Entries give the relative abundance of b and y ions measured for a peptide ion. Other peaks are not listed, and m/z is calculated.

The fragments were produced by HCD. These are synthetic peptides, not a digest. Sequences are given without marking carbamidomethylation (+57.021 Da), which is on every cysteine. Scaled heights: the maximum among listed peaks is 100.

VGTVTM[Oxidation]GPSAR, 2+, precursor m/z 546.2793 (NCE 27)
157.097 8 b2
175.119 4 y1
246.156 2 y2
258.145 23 b3
317.652 3 y6^2+
333.188 1 y3
357.213 5 b4
368.176 20 y7^2+
417.711 11 y8^2+
430.241 10 y4
458.261 1 b5
468.234 15 y9^2+
487.262 42 y5
496.745 10 y10^2+
605.296 3 b6
634.298 31 y6
662.318 1 b7
735.345 100 y7
834.414 22 y8
917.440 1 b10
935.461 8 y9
992.483 18 y10

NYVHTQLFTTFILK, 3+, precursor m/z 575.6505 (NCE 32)
147.113 43 y1
187.144 7 y3^2+
260.197 37 y2
278.114 12 b2
311.202 3 y5^2+
361.726 5 y6^2+
372.177 8 b6^2+
373.281 16 y3
377.182 4 b3
435.260 7 y7^2+
514.241 5 b4
520.349 22 y4
615.289 6 b5
621.397 39 y5
674.885 22 y11^2+
722.445 100 y6
724.419 9 y12^2+
743.347 30 b6
805.951 8 y13^2+
856.431 27 b7
869.513 55 y7
982.597 13 y8
1003.500 4 b8
1110.656 10 y9
1211.703 20 y10

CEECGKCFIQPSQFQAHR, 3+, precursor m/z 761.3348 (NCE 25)
175.119 6 y1
290.081 6 b2
419.123 5 b3
485.746 38 y8^2+
536.188 9 b8^2+
592.730 8 b9^2+
656.760 18 b10^2+
658.342 7 y5
932.441 5 y15^2+
970.485 100 y8
996.962 24 y16^2+
1071.369 9 b8
1098.544 9 y9
1184.453 7 b9
1312.512 22 b10

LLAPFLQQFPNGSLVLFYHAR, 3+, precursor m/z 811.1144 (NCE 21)
227.175 69 b2
298.213 44 b3
403.719 9 y6^2+
453.253 7 y7^2+
542.334 8 b5
546.278 10 y4
655.418 20 b6
687.370 34 y12^2+
693.347 19 y5
760.904 21 y13^2+
806.431 25 y6
824.933 28 y14^2+
888.963 31 y15^2+
905.499 16 y7
945.505 21 y16^2+
1019.039 10 y17^2+
1058.603 17 b9
1067.565 100 y18^2+
1103.084 51 y19^2+